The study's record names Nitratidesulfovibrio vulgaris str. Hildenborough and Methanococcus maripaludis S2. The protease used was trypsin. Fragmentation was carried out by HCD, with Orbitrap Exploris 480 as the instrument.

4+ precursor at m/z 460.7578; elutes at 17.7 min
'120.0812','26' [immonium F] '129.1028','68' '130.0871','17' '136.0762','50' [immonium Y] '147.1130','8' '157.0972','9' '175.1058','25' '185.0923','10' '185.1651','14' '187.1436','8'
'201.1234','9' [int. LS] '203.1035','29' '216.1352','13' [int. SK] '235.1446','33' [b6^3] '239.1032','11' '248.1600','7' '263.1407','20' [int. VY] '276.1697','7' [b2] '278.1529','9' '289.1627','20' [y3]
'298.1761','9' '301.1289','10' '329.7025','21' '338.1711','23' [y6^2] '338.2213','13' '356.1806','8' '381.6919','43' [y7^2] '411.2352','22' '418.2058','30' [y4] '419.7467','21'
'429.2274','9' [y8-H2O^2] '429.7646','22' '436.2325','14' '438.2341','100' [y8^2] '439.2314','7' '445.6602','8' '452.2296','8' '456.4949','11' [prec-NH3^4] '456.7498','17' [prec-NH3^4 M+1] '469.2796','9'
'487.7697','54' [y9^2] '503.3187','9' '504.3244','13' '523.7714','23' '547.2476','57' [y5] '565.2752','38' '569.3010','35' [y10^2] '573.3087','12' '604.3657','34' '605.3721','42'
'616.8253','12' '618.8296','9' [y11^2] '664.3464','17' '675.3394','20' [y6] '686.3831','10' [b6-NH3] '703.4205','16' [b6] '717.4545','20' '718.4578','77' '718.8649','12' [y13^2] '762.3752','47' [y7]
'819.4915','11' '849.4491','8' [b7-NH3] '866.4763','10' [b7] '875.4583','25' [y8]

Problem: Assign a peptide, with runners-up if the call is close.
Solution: KFKAEVYVLSKEEGGR
Est. probability: 0.99
Not ruled out: none

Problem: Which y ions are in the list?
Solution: y3, y4, y5, y6, y7, y8, y9, y10, y11 and y13.

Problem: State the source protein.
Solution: Elongation factor Tu (tuf, Q727D5, Nitratidesulfovibrio vulgaris), residues 307 to 322.